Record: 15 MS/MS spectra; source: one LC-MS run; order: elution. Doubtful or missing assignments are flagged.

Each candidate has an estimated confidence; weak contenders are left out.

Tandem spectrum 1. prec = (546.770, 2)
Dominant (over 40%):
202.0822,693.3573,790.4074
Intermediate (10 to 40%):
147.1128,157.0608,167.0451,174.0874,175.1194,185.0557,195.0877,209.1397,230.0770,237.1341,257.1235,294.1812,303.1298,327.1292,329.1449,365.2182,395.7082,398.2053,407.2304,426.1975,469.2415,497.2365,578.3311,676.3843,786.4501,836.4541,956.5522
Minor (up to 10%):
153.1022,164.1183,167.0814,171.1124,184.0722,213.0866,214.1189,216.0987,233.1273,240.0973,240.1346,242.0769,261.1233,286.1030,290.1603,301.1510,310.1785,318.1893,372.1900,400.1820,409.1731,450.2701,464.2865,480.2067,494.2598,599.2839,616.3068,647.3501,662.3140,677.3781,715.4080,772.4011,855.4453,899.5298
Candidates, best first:
1. SNTPN[+0.9840]NVAFK (0.95)
Calculated mass: 1091.5247 Da; Backbone bonds with an ion: 8 of 9; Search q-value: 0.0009; Protein: Mitochondrial outer membrane protein porin (MMYC01_203159, A0A175VWW7); Protein's organism: Madurella mycetomatis; Measured neutral mass: 1091.525 Da
Peak labels:
ion	m/z
y1	147.11
VA internal	171.11
a2	174.09
b2-H2O	184.07
b2-NH3	185.06
b2	202.08
PN[+0.9840] internal	213.09
NV internal	214.12
NT internal	216.10
N[+0.9840]N internal	230.08
b3-NH3	286.10
y2	294.18
b3	303.13
PN[+0.9840]N internal	327.13
N[+0.9840]NV internal	329.14
y3	365.22
a4	372.19
y7++	395.71
b4	400.18
PN[+0.9840]NV internal	426.20
y4	464.29
PN[+0.9840]NVA internal	497.24
y5	578.33
y6	693.36
y7	790.41

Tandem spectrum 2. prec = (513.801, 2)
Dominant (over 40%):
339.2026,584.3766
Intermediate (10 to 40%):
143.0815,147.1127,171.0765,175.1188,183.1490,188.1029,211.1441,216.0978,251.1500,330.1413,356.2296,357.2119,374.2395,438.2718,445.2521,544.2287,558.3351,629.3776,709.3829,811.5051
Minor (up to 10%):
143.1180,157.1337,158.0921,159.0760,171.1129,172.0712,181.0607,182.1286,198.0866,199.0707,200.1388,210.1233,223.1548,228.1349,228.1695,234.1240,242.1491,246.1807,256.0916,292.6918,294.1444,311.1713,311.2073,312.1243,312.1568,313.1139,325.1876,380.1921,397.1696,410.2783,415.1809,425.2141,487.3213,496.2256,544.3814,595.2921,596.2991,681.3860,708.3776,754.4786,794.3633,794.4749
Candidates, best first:
1. NTGGIPLQVK (0.99)
Calculated mass: 1025.5869 Da; Backbone bonds with an ion: 8 of 9; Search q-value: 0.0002; Protein: Trehalose phosphorylase (MMYC01_207158, A0A175W0C2); Protein's organism: Madurella mycetomatis; Measured neutral mass: 1025.587 Da; Cleavage: one end was not made by the enzyme
Peak labels:
ion	m/z
y1	147.11
a2	188.10
b2-H2O	198.09
b2-NH3	199.07
b2	216.10
GGI internal	228.13
y2-H2O	228.17
y2	246.18
b3-NH3	256.09
y5++	292.69
b4-NH3	313.11
GGIP internal	325.19
b4	330.14
PLQ internal	339.20
y3-H2O	356.23
y3-NH3	357.21
y3	374.24
b5-H2O	425.21
PLQV internal	438.27
y4	487.32
y5	584.38
y7	754.48
y8-NH3	794.47
y8	811.51

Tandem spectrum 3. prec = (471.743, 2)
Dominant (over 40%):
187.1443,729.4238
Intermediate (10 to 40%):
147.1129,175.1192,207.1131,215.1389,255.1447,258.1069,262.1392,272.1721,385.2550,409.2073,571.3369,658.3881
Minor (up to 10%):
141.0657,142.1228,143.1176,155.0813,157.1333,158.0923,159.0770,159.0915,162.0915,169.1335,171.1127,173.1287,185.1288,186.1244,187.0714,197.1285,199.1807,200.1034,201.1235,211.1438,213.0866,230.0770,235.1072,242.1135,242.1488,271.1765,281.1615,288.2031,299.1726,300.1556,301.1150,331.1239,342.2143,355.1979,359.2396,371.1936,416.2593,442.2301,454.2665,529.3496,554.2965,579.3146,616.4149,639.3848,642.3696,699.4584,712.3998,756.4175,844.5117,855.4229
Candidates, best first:
1. ADNAWLPR (0.99)
Calculated mass: 941.4719 Da; Backbone bonds with an ion: 6 of 7; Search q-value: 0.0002; Protein: Elongation factor 3 (MMYC01_209947, A0A175VSP3); Protein's organism: Madurella mycetomatis; Measured neutral mass: 941.471 Da; Cleavage: one end was not made by the enzyme
Peak labels:
ion	m/z
y1-NH3	158.09
a2	159.08
Imm-W	159.09
y1	175.12
b2	187.07
y2-NH3	255.14
y2	272.17
b3	301.12
y3	385.26
y4	571.34
y5	642.37
y6	756.42

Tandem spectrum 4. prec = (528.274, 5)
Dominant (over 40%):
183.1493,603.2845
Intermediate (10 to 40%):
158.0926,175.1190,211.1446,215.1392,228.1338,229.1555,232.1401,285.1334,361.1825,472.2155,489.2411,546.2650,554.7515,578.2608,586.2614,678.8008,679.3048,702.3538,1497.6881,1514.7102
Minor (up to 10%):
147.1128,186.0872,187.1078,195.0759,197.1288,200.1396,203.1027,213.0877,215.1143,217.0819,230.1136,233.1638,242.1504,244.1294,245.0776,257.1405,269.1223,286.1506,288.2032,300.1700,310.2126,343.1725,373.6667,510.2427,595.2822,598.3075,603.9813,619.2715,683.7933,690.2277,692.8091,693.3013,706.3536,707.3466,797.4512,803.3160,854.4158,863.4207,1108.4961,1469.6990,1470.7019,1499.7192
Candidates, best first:
1. ERYEKGETDEFLKPIVVGGQEGR selected as M+1 (0.99)
Calculated mass: 2635.3242 Da; Backbone bonds with an ion: 14 of 22; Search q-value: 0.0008; Protein: 2,3-bisphosphoglycerate-independent phosphoglycerate mutase (MMYC01_206046, A0A175VZ47); Protein's organism: Madurella mycetomatis; Measured neutral mass: 2636.334 Da (M+1 peak)
Peak labels:
ion	m/z
y1-NH3	158.09
y1	175.12
PI-CO internal	183.15
GQ internal	186.09
PI internal	211.14
y2-NH3	215.11
TD internal	217.08
y2	232.14
DE internal	245.08
b2-NH3	269.12
b2	286.15
PIV internal	310.21
y3-H2O	343.17
y3	361.18
y4-NH3	472.22
y4	489.24
y5	546.27
b9++	554.75
b4	578.26
y6-NH3	586.26
y6	603.28
b10++	619.27
b11-H2O++	683.79
b11++	692.81
y7	702.35
b5	706.35
b9	1108.50
a12	1469.70
a12 isotope	1470.70
b12	1497.69

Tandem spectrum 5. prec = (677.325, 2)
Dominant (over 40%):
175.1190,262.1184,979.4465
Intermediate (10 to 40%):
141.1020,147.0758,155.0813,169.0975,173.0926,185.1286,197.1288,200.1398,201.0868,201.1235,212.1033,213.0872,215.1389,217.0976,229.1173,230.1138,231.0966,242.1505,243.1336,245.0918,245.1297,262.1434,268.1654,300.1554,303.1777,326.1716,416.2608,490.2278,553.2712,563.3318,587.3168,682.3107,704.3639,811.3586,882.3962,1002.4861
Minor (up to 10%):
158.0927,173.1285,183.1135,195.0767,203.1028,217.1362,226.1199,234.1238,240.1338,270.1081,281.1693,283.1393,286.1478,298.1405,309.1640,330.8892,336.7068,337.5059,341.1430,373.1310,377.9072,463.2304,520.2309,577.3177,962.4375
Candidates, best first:
1. FNLPAEEQYSR (0.99)
Calculated mass: 1352.6361 Da; Backbone bonds with an ion: 7 of 10; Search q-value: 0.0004; Protein: Beta-lactamase-like protein (MMYC01_202075, A0A175WB88); Protein's organism: Madurella mycetomatis; Measured neutral mass: 1352.635 Da; Cleavage: one end was not made by the enzyme
Peak labels:
ion	m/z
y1-NH3	158.09
y1	175.12
a2	234.12
b2-NH3	245.09
b2	262.12
PAE internal	298.14
y8++	490.23
y4	553.27
y5	682.31
y6	811.36
y7	882.40
y8	979.45

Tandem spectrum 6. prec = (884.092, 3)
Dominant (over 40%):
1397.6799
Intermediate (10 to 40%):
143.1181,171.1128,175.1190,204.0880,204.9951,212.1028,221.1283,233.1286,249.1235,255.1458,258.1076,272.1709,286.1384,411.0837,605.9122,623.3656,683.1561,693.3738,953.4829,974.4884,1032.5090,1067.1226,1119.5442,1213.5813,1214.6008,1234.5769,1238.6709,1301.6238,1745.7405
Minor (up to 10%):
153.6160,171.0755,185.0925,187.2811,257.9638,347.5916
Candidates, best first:
1. SSTFAGGSGIGGATTPSPYSENPLTHR selected as M+1 (0.60)
Measured neutral mass: 2649.254 Da (M+1 peak)
Peak labels:
ion	m/z
y1	175.12
y4-NH3++	255.15
b3-H2O	258.11
TPS internal	286.14
y5	623.37
y8	953.48
y10	1213.58
b15-H2O	1234.58
y12	1397.68

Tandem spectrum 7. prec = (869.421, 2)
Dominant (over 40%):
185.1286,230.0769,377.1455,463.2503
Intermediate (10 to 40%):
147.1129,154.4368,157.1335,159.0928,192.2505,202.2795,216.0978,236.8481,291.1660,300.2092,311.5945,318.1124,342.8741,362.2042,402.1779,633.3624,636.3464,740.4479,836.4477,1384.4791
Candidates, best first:
1. NDFAQVSDVEGLTAGSK (0.90)
Calculated mass: 1736.8217 Da; Backbone bonds with an ion: 7 of 16; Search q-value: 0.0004; Protein: Clustered mitochondria protein homolog (CLU1, A0A175VY37); Protein's organism: Madurella mycetomatis; Measured neutral mass: 1736.827 Da; Cleavage: one end was not made by the enzyme
Peak labels:
ion	m/z
y1	147.11
AGS internal	216.10
b2	230.08
y3	291.17
y4	362.20
b3	377.15
y5	463.25
y7	633.36

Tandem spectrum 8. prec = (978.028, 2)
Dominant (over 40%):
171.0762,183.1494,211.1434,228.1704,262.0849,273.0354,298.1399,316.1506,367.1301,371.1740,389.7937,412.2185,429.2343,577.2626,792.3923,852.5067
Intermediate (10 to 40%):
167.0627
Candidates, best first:
1. ESVLVKPVNTPITPLC[+57.0215]TS (0.90)
Calculated mass: 1954.0445 Da; Backbone bonds with an ion: 5 of 17; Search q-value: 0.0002; Protein: Asparagine-rich protein (MMYC01_201460, A0A175WCJ5); Protein's organism: Madurella mycetomatis; Measured neutral mass: 1954.041 Da; Cleavage: one end was not made by the enzyme
Peak labels:
ion	m/z
PI-CO internal	183.15
PI internal	211.14
VK internal	228.17
C[+57.0215]T internal	262.08
b3-H2O	298.14
b3	316.15
y3	367.13
PLC[+57.0215] internal	371.17
PVNT internal	412.22
b4	429.23
y5	577.26
b8	852.51

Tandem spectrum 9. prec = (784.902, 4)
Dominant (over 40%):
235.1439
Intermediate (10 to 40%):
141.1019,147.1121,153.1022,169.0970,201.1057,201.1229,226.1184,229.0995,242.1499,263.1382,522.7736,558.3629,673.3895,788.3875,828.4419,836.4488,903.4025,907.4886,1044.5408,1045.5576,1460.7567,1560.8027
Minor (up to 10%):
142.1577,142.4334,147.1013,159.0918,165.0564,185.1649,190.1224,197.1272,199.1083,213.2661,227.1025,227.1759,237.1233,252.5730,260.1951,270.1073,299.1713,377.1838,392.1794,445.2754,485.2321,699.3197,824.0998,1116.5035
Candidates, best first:
1. YVEPAPMGSSEEGKLVTTTIHAYDIGQLK selected as M+2 (0.90)
Calculated mass: 3133.5642 Da; Backbone bonds with an ion: 11 of 28; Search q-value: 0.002; Protein: Inorganic phosphate transport protein PHO88 (MMYC01_209678, A0A175VQY2); Protein's organism: Madurella mycetomatis; Measured neutral mass: 3135.579 Da (M+2 peak)
Peak labels:
ion	m/z
PA-CO internal	141.10
y1	147.11
PA internal	169.10
EP-CO internal	199.11
PM-CO internal	201.11
VT internal	201.12
EP internal	227.10
PM internal	229.10
a2	235.14
QL internal	242.15
y2	260.20
b2	263.14
IGQ internal	299.17
b3	392.18
y4	445.28
y9++	522.77
y5	558.36
y6	673.39
y15-NH3++	828.44
y7	836.45
y8	907.49
y9	1044.54
y13	1460.76

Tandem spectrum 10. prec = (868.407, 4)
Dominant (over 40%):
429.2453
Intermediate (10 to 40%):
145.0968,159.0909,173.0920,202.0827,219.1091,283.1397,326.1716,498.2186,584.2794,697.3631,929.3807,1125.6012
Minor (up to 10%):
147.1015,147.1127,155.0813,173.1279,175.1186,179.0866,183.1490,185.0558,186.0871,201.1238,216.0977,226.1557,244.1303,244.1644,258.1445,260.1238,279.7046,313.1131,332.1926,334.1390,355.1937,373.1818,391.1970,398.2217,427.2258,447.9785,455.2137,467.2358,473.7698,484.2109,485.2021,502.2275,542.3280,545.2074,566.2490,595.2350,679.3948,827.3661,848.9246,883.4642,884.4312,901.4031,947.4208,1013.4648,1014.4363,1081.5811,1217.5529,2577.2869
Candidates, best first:
1. TASNQPN[+0.9840]GLDNTTDKAANTDEWGEFLHIPGQK (0.60)
2. TASNQPNGLDN[+0.9840]TTDKAANTDEWGEFLHIPGQK (0.15)
3. TASNQPNGLDNTTDKAAN[+0.9840]TDEWGEFLHIPGQK (0.10)
Protein: Vacuolar protein sorting-associated protein 1 (MMYC01_209083, A0A175VUR8); Protein's organism: Madurella mycetomatis; Measured neutral mass: 3469.599 Da
Peak labels (top candidate):
ion	m/z
a2	145.10
y1	147.11
b2-H2O	155.08
Imm-W	159.09
b2	173.09
AN internal	186.09
SN internal	202.08
NT internal	216.10
DK internal	244.13
y2-NH3	258.14
b3	260.12
PGQ internal	283.14
y3	332.19
GEF internal	334.14
FLH internal	398.22
y4	429.25
b5-H2O	484.21
b5-NH3	485.20
PN[+0.9840]GLD internal	498.22
b5	502.23
y5	542.33
y6	679.39
y10	1125.60

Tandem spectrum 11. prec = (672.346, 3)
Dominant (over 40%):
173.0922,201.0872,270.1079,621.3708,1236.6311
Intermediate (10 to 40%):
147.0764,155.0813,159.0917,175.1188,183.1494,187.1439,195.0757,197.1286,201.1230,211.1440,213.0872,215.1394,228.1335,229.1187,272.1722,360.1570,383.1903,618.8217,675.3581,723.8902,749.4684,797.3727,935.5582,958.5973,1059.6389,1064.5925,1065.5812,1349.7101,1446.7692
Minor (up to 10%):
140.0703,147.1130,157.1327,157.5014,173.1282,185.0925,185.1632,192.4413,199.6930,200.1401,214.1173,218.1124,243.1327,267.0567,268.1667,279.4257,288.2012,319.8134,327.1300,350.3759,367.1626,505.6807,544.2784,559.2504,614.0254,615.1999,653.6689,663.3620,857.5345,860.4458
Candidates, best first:
1. AEVPGDPLGDEWKGYILR (0.99)
Calculated mass: 2014.0160 Da; Backbone bonds with an ion: 10 of 17; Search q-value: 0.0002; Protein: 40S ribosomal protein S6 (MMYC01_200757, A0A175WH16); Protein's organism: Madurella mycetomatis; Measured neutral mass: 2014.016 Da; Cleavage: one end was not made by the enzyme
Peak labels:
ion	m/z
PG internal	155.08
Imm-W	159.09
a2	173.09
y1	175.12
PL-CO internal	183.15
DP-CO internal	185.09
VP internal	197.13
b2	201.09
EV-CO internal	201.12
PL internal	211.14
DP internal	213.09
EV internal	229.12
PLG internal	268.17
PGD internal	270.11
y2	288.20
PGDP internal	367.16
EVPG internal	383.19
DEWK internal	559.25
y10++	618.82
y5	621.37
y11++	675.36
y12++	723.89
y6	749.47
y7	935.56
y8	1064.59
y10	1236.63
y11	1349.71
y12	1446.77

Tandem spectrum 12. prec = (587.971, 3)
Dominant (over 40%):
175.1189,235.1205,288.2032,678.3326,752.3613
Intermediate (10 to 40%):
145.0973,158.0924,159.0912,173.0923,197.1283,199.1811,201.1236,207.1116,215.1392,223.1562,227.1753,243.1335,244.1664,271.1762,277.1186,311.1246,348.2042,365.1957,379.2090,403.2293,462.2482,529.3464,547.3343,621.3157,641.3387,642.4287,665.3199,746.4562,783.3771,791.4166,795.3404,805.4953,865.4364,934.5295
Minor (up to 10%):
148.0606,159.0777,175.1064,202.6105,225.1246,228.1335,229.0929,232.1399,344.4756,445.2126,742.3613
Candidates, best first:
1. ASYPHINILSFDDLR selected as M+1 (0.99)
Calculated mass: 1759.8893 Da; Backbone bonds with an ion: 8 of 14; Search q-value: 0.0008; Protein: Long-chain-fatty-acid--CoA ligase 1 (MMYC01_204857, A0A175W598); Protein's organism: Madurella mycetomatis; Measured neutral mass: 1760.891 Da (M+1 peak)
Peak labels:
ion	m/z
y1-NH3	158.09
b2	159.08
y1	175.12
y2-NH3	271.18
y2	288.20
PHI internal	348.20
HIN internal	365.20
y3	403.23
PHIN internal	462.25
y5	665.32
y6	752.36
b7	783.38
y7	865.44

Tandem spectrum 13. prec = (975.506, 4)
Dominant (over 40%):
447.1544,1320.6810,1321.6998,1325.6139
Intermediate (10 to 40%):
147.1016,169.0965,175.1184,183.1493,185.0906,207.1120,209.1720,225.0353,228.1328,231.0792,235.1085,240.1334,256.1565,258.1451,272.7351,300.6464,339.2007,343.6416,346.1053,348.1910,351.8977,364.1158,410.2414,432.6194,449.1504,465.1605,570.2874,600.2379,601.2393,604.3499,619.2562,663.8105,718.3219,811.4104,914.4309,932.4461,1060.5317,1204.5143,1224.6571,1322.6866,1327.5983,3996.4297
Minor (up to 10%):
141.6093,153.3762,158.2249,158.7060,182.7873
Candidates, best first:
1. SFLKQPGSTNIPIQAIGLSLYETLPNSTDHAVEEAR selected as M+2 (0.55)
Measured neutral mass: 3897.995 Da (M+2 peak)
Peak labels:
ion	m/z
y1	175.12
a2	207.11
b2	235.11
b3	348.19
b5	604.35
y7	811.41
b10	1060.53
y12	1325.61

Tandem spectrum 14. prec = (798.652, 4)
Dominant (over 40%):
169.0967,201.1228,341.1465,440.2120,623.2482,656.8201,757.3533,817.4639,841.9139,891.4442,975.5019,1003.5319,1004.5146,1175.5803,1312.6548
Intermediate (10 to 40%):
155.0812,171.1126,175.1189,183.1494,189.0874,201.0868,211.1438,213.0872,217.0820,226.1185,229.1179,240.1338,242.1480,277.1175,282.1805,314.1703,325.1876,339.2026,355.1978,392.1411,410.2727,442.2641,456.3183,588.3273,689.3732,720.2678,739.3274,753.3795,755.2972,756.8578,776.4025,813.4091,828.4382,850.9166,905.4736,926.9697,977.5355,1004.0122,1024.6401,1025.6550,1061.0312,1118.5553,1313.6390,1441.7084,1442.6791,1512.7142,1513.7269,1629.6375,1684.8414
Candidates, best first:
1. TDTPDQVLAELGPAVGLAEHGDADKTGGLWR selected as M+2 (0.99)
Calculated mass: 3188.5738 Da; Backbone bonds with an ion: 17 of 30; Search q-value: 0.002; Protein: Protein KES1 (MMYC01_201048, A0A175WFK8); Protein's organism: Madurella mycetomatis; Measured neutral mass: 3190.579 Da (M+2 peak)
Peak labels:
ion	m/z
y1	175.12
a2	189.09
b2	217.08
GPA internal	226.12
GLA internal	242.15
LAE internal	314.17
GPAV internal	325.19
LGPA internal	339.20
PDQ internal	341.15
PDQV internal	440.21
y5	588.33
y12++	656.82
y6	689.37
b7-H2O	739.33
y14++	756.86
y14++ isotope	757.35
y15++	813.41
y7	817.46
y16++	841.91
y17++	891.44
y18++	926.97
y19++	975.50
y9	1003.53
y20++	1004.01
y20++ isotope	1004.51
y10	1118.56
y11	1175.58
y12	1312.65
y13	1441.71
y14	1512.71
y14 isotope	1513.73

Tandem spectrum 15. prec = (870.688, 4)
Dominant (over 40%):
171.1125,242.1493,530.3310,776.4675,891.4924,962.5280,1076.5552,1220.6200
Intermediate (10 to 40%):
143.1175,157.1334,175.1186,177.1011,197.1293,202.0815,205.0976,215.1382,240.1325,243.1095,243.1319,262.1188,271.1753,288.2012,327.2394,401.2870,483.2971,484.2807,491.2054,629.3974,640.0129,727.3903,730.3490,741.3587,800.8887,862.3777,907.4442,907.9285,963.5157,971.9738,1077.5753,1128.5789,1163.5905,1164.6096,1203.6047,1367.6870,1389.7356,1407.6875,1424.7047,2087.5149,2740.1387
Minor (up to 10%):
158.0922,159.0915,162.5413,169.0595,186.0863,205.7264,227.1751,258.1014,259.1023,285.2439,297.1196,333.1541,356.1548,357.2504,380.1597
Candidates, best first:
1. VAAIEKDKDYSFNFANQLGFGSNADFVELLR selected as M+1 (0.85)
2. VAAIEKDKDYSFNFAN[+0.9840]QLGFGSNADFVELLR (0.10)
Deamidation and a 13C precursor both add about 1 Da.
Calculated mass: 3477.7205 Da; Backbone bonds with an ion: 19 of 30; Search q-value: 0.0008; Protein: Citrate synthase (MMYC01_206913, A0A175VXP6); Protein's organism: Madurella mycetomatis; Measured neutral mass: 3478.723 Da (M+1 peak)
Peak labels (top candidate):
ion	m/z
a2	143.12
y1-NH3	158.09
b2	171.11
y1	175.12
GF-CO internal	177.10
AN internal	186.09
SN internal	202.08
GF internal	205.10
IE-CO internal	215.14
LL internal	227.18
b3	242.15
NQ internal	243.11
IE internal	243.13
GSN internal	259.10
FN internal	262.12
y2-NH3	271.18
y2	288.20
NFA internal	333.15
y3	401.29
b5	484.28
y4	530.33
y5	629.40
b7	727.39
b13++	741.36
y6	776.47
y7	891.49
b16++	907.44
y8	962.53
y9	1076.56
y10	1163.59
b11-NH3	1203.60
b11	1220.62
b12	1367.69
y13-NH3	1407.69
y13	1424.70

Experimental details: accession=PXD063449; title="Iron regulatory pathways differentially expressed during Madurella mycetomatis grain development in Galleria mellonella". The sample is from Madurella mycetomatis. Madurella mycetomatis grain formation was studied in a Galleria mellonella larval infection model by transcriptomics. Conditions of this sample: strain: MM55; material: mycelia; treatment: iron limitation; time: 7 days; medium: iron-deplete yeast nitrogen base with glucose and glutamine, pH 6.5; extract: SDS lysate, FASP tryptic digest. Cleaved with trypsin. Precursors were fragmented using HCD; instrument: Q Exactive.